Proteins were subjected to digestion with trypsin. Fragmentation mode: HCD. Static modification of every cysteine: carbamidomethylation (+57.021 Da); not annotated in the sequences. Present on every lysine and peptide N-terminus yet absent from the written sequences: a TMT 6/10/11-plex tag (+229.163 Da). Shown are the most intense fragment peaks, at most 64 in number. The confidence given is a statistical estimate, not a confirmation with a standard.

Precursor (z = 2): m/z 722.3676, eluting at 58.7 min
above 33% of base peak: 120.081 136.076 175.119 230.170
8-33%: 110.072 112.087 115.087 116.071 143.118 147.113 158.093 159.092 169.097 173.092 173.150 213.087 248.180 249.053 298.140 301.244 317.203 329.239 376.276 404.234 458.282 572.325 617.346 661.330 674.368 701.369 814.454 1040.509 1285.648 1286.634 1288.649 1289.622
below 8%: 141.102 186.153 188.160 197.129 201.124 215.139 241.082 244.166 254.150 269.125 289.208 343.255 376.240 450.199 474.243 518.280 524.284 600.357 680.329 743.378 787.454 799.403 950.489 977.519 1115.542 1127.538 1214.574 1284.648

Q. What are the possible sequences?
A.
* SSPAELYYER - very strong

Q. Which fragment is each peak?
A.
- whole tag, 230.17
- y1, 175.12
- imm(Y), 136.08
- b5, 701.37
- y1-NH3, 158.09
- b6, 814.45
- b1, 317.20
- imm(R-NH3), 112.09
- PAE internal, 298.14
- y8, 1040.51
- b2, 404.23
- b4, 572.33
- y5, 743.38
- a1, 289.21
- b7, 977.52
- y9, 1127.54
- a2, 376.24
- y3-NH3, 450.20

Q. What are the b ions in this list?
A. b1, b2, b4, b5, b6 and b7.

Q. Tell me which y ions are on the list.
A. y1, y5, y8 and y9.

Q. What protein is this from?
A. Ribonuclease 3 (drosha, Q7KNF1), residues 273 to 282.